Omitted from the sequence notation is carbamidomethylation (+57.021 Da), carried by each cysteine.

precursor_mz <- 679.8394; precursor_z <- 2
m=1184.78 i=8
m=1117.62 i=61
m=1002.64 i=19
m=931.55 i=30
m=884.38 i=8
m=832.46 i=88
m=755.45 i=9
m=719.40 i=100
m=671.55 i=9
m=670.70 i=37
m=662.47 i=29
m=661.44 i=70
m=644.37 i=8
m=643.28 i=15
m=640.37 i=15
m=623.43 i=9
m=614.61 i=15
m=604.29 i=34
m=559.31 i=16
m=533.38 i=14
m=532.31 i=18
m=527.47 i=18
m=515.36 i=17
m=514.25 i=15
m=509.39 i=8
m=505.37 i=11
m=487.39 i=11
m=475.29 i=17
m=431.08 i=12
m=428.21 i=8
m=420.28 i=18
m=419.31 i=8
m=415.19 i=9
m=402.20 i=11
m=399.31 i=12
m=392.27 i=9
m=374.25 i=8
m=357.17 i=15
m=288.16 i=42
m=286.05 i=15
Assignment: IQDAVLN[Deamidated]EYHR (prob. 99%)
PTMs: deamidation on N7
Chemical formula: C59H91N17O20
Precursor error: +1.2 ppm
Intensity explained: 57%
Bonds covered: 8 of 10
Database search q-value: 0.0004
Protein: Putative septation protein SpoVG (spoVG, P28015)
Taxon: Bacillus subtilis
Precursor neutral mass: 1357.664 Da
Order taken from the database: I1-Q2, Y9-H10
Interpreted peaks:
- 475.29: y3
- 604.29: y4
- 719.40: y5
- 832.46: y6
- 931.55: y7
- 1002.64: y8
- 1117.62: y9
- 559.31: y9(2+)
- 357.17: b3
- 428.21: b4
- 527.47: b5
- 640.37: b6
- 755.45: b7
- 884.38: b8
- 1184.78: b10
- 509.39: b5-H2O
- 623.43: b6-NH3 or y10(2+)
- 670.70: p-H2O(2+)

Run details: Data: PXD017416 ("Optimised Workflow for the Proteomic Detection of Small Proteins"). Organism(s): Bacillus subtilis subsp. subtilis str. 168. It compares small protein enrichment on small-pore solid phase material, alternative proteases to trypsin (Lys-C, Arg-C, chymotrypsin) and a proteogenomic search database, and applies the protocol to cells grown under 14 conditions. Peptides were produced with trypsin as the protease. Precursor fragmentation: CID. Low-resolution MS/MS; allow 0.5 m/z on fragment masses.